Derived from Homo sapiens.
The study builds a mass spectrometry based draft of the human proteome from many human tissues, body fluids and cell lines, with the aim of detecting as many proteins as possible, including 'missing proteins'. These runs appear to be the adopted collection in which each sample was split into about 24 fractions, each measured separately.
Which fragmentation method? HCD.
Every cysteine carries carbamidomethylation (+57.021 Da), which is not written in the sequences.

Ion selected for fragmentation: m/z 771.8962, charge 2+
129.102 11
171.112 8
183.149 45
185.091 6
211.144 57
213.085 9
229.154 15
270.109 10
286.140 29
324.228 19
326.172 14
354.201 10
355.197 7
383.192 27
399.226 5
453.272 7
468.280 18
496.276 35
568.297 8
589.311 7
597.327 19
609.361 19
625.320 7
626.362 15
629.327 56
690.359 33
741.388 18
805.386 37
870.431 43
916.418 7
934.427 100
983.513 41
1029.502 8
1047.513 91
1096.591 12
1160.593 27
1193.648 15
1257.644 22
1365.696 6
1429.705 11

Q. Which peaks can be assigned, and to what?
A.
- 934.427: y8
- 1047.513: y9
- 211.144: y2-H2O
- 629.327: y11++
- 870.431: y8-CH4SO
- 983.513: y9-CH4SO
- 805.386: y7
- 496.276: b5
- 690.359: y6
- 286.140: b3
- 1160.593: y10
- 383.192: b4
- 1257.644: y11
- 597.327: y11-CH4SO++
- 609.361: b6
- 324.228: internal PLL
- 468.280: a5
- 741.388: y7-CH4SO
- 229.154: y2
- 1193.648: y11-CH4SO
- 626.362: y6-CH4SO
- 326.172: internal DPL
- 1096.591: y10-CH4SO
- 1429.705: y13
- 270.109: internal GDP
- 213.085: internal DP
- 568.297: internal PLLED
- 171.112: b2
- 1029.502: y9-H2O
- 453.272: internal PLLE
- 355.197: a4
- 589.311: y5
- 916.418: y8-H2O
- 1365.696: y13-CH4SO
- 185.091: internal DP-CO

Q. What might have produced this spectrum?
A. IGDPLLEDTRM(ox)GPL
Posterior probability: 0.99
Not ruled out: none in contention

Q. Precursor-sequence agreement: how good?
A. The m/z calculates to 771.8952, so the error is +1.2 ppm.

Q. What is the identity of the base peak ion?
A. Ion: y8. m/z: 934.427. Corresponds to the last 8 residues (EDTRMGPL), charge 1+.

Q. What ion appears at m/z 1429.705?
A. m/z 1429.705 is y13: the last 13 residues (GDPLLEDTRMGPL), charge 1+.

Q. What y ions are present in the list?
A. y2, y5, y6, y7, y8, y9, y10, y11 and y13.